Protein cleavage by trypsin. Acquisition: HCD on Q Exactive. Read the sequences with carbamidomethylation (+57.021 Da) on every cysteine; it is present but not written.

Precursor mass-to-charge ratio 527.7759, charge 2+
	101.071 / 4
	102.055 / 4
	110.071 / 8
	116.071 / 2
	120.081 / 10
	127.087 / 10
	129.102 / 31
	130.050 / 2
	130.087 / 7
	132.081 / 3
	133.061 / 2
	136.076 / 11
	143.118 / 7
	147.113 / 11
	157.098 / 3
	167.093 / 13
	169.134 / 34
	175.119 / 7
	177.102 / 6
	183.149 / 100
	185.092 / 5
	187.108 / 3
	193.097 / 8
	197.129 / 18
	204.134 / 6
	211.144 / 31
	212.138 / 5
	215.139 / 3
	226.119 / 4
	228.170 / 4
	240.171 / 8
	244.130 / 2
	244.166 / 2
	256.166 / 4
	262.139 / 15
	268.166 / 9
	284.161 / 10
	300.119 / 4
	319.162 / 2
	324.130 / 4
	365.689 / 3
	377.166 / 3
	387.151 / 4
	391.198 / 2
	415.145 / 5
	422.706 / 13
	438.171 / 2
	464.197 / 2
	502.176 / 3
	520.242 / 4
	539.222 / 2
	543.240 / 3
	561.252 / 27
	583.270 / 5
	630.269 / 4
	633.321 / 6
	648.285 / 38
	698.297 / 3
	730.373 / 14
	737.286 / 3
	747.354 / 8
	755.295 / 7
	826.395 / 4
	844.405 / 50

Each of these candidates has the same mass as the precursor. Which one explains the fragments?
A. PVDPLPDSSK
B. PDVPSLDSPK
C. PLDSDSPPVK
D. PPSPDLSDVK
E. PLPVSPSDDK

PLPVSPSDDK, candidate E.

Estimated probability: 0.99
Fragment ions: y1-H2O (129.102); y1-NH3 (130.087); y1 (147.113); internal SP-CO (157.098); internal PV-CO (169.134); a2 (183.149); internal SP (185.092); internal VS (187.108); internal PV (197.129); b2 (211.144); y2-H2O (244.130); y2 (262.139); internal PVS (284.161); internal PSD (300.119); y3 (377.166); internal SPSD (387.151); internal PSDD (415.145); y8++ (422.706); y4 (464.197); y5-H2O (543.240); y5 (561.252); internal PVSPSD (583.270); y6-H2O (630.269); y6 (648.285); y7 (747.354); y8-H2O (826.395); y8 (844.405)